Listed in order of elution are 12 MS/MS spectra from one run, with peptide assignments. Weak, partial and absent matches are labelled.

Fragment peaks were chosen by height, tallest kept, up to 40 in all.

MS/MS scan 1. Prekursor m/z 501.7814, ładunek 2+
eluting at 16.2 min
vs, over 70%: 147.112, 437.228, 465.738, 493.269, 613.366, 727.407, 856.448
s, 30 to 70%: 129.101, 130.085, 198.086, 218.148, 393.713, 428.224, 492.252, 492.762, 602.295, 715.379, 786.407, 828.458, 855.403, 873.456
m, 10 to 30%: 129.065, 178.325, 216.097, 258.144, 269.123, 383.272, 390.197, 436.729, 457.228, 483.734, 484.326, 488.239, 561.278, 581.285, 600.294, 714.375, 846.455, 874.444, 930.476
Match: RLITENEK (0.85)
Measured neutral mass: 1001.548 Da
Interpreted peaks: 147.112 -> y1, 390.197 -> y3, 846.455 -> y7, 383.272 -> b3, 484.326 -> b4, 613.366 -> b5, 727.407 -> b6, 856.448 -> b7, 129.101 -> y1-18, 130.085 -> y1-17, 258.144 -> y2-18, 828.458 -> a7, 493.269 -> prec-17^2

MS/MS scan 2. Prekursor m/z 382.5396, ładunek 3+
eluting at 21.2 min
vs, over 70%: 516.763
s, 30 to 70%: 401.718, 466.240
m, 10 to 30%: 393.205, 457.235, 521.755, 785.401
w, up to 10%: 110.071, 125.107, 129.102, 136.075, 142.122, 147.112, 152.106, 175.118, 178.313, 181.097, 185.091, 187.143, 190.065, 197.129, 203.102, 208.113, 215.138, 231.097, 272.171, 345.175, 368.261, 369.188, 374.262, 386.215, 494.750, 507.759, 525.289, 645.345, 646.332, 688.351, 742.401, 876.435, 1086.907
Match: LTEPYRNPR (0.98)
Measured neutral mass: 1144.597 Da
Interpreted peaks: 175.118 -> y1, 272.171 -> y2, 386.215 -> y3, 401.718 -> y6^2, 466.240 -> y7^2, 516.763 -> y8^2, 215.138 -> b2, 369.188 -> y3-17, 525.289 -> y4-17, 688.351 -> y5-17, 785.401 -> y6-17, 393.205 -> y6-17^2, 457.235 -> y7-18^2, 507.759 -> y8-18^2, 197.129 -> b2-18, 187.143 -> a2, 203.102 -> int TE-28, 231.097 -> int TE, 136.075 -> Imm-Y

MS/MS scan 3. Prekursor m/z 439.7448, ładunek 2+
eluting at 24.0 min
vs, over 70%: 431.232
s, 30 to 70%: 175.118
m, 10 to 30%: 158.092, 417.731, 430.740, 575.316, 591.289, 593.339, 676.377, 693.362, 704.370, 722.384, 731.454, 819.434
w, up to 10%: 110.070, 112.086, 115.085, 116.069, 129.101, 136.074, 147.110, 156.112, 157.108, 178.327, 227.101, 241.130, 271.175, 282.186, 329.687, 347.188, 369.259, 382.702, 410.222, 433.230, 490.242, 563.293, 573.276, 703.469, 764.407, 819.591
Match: REFGTLR (0.90)
Source protein: FHA domain-containing protein (FGENESH: predicted gene_13.219, A0A0K3CNH3)
Measured neutral mass: 877.475 Da
Interpreted peaks: 175.118 -> y1, 593.339 -> y5, 722.384 -> y6, 490.242 -> b4, 591.289 -> b5, 704.370 -> b6, 157.108 -> y1-18, 158.092 -> y1-17, 271.175 -> y2-17, 573.276 -> b5-18, 563.293 -> a5, 676.377 -> a6, 430.740 -> prec-18^2, 431.232 -> prec-17^2, 112.086 -> Imm-R-17

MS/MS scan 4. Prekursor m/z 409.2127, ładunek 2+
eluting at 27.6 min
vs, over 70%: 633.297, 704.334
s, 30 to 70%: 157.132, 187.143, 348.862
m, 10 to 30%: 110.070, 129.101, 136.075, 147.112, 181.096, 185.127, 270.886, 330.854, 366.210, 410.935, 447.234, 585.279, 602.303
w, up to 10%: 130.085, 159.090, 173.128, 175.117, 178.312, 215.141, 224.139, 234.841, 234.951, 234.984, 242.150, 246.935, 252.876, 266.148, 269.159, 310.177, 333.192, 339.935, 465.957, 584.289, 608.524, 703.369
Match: LAGEGGWK (0.90)
Source protein: RNA helicase (FGENESH: predicted gene_15.40, A0A0K3CPJ3)
Measured neutral mass: 816.411 Da
Interpreted peaks: 147.112 -> y1, 333.192 -> y2, 447.234 -> y4, 633.297 -> y6, 704.334 -> y7, 185.127 -> b2, 242.150 -> b3, 129.101 -> y1-18, 130.085 -> y1-17, 224.139 -> b3-18, 157.132 -> a2, 159.090 -> Imm-W

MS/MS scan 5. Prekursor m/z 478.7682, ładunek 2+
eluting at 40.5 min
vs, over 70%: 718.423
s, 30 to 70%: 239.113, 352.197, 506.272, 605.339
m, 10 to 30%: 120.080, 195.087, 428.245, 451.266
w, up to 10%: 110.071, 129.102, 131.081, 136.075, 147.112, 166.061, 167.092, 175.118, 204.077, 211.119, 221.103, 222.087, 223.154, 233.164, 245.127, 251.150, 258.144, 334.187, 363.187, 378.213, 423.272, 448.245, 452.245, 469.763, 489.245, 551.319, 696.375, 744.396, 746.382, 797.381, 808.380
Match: THLVPFSR (0.95)
Measured neutral mass: 955.522 Da
Interpreted peaks: 175.118 -> y1, 506.272 -> y4, 605.339 -> y5, 718.423 -> y6, 428.245 -> y7^2, 239.113 -> b2, 352.197 -> b3, 451.266 -> b4, 245.127 -> y2-17, 489.245 -> y4-17, 221.103 -> b2-18, 334.187 -> b3-18, 211.119 -> a2, 423.272 -> a4, 469.763 -> prec-18^2, 223.154 -> int HL-28, 251.150 -> int HL, 110.071 -> Imm-H, 120.080 -> Imm-F

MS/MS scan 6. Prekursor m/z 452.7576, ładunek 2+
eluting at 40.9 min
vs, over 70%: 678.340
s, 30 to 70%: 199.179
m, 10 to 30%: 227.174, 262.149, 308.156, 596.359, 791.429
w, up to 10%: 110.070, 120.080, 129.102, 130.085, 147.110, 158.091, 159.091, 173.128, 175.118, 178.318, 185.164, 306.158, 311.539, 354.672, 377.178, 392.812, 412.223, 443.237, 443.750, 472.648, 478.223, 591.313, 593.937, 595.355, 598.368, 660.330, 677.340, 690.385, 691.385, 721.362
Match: IISSLESR (0.80)
Measured neutral mass: 903.501 Da
Interpreted peaks: 175.118 -> y1, 262.149 -> y2, 591.313 -> y5, 678.340 -> y6, 791.429 -> y7, 227.174 -> b2, 158.091 -> y1-17, 660.330 -> y6-18, 199.179 -> a2, 443.750 -> prec-18^2

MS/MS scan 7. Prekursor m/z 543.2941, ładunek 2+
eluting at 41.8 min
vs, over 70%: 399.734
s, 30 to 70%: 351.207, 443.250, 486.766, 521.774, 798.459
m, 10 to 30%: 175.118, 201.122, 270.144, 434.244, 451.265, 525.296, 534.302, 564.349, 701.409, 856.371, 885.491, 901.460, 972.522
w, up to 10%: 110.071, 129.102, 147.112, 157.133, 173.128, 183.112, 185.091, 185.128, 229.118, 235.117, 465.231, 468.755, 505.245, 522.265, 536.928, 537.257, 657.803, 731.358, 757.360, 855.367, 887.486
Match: unidentified
Measured neutral mass: 1084.574 Da
A peptide near this m/z would explain some peaks: LSSPHIYIR (2+, m/z 543.31): 175.118 -> y1, 201.122 -> b2, 451.265 -> y3, 522.265 -> b5, 564.349 -> y4, 701.409 -> y5, 798.459 -> y6, 885.491 -> y7, 972.522 -> y8

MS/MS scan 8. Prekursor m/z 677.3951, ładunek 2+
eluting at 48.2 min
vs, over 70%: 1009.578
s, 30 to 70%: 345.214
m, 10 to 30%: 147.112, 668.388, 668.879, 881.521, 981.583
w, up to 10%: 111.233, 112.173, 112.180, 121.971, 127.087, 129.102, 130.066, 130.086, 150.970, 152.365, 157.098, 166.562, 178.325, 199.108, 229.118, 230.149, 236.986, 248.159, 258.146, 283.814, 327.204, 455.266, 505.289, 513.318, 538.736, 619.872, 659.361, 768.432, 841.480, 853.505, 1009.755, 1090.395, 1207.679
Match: TVTTHSRLLPTK (0.50)
Measured neutral mass: 1352.776 Da
Interpreted peaks: 147.112 -> y1, 248.159 -> y2, 345.214 -> y3, 1009.578 -> b9, 505.289 -> b9^2, 1207.679 -> b11, 129.102 -> y1-18, 130.086 -> y1-17, 230.149 -> y2-18, 327.204 -> y3-18, 981.583 -> a9, 668.388 -> prec-18^2, 668.879 -> prec-17^2, 199.108 -> int PT

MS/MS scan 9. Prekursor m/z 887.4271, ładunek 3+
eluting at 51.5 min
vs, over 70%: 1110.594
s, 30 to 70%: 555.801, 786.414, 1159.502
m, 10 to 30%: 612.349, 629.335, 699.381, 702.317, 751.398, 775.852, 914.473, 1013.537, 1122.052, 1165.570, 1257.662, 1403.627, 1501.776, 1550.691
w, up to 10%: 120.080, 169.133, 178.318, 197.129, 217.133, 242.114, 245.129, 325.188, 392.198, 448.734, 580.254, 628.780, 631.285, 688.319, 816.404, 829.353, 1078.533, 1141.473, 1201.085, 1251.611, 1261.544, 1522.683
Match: no peptide assigned
Measured neutral mass: 2659.259 Da

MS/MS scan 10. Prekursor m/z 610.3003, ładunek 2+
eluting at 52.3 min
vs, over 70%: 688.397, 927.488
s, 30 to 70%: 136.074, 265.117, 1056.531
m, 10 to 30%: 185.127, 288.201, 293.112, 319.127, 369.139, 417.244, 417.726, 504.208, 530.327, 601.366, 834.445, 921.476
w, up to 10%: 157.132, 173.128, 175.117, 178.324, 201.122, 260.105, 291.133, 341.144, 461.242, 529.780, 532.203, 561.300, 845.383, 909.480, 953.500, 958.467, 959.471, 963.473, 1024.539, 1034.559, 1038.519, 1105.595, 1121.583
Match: unknown
Measured neutral mass: 1218.586 Da

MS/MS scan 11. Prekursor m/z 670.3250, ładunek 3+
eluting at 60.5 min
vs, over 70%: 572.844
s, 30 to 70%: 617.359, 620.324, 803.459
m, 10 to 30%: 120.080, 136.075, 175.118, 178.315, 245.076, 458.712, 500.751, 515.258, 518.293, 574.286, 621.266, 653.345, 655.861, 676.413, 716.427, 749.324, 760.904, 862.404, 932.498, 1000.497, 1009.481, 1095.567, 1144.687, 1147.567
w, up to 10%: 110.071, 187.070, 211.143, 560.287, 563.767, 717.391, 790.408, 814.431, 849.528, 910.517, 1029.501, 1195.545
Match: HRPIFYGEFIQDEAMR (0.90)
Measured neutral mass: 2007.953 Da
Interpreted peaks: 175.118 -> y1, 621.266 -> y5, 749.324 -> y6, 862.404 -> y7, 1009.481 -> y8, 1195.545 -> y10, 814.431 -> b6, 1000.497 -> b8, 500.751 -> b8^2, 1147.567 -> b9, 574.286 -> b9^2, 110.071 -> Imm-H, 120.080 -> Imm-F, 136.075 -> Imm-Y

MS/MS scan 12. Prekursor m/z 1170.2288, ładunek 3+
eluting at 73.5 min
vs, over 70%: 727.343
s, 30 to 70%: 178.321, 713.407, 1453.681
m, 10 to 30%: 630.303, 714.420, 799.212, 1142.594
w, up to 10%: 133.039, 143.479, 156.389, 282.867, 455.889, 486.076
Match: RGWLTVPSASSPPFSSDSPVPPVENEGTPEEQK (0.60)
Measured neutral mass: 3507.665 Da
Interpreted peaks: 630.303 -> y5, 1453.681 -> y13, 727.343 -> y13^2, 713.407 -> b6, 1142.594 -> b11

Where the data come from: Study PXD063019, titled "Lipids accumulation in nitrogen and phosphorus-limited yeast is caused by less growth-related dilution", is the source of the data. The study's record names Yarrowia lipolytica and Rhodotorula toruloides. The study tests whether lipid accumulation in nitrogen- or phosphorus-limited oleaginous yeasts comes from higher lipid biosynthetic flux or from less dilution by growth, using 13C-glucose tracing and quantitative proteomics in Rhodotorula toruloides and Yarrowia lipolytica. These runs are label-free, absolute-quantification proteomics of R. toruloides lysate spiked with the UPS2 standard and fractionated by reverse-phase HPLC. The sample: strain: IFO0880; material: cells; method: label-free data-dependent acquisition, Orbitrap Fusion Lumos. Proteolysis: trypsin. Note that fragmentation was by HCD.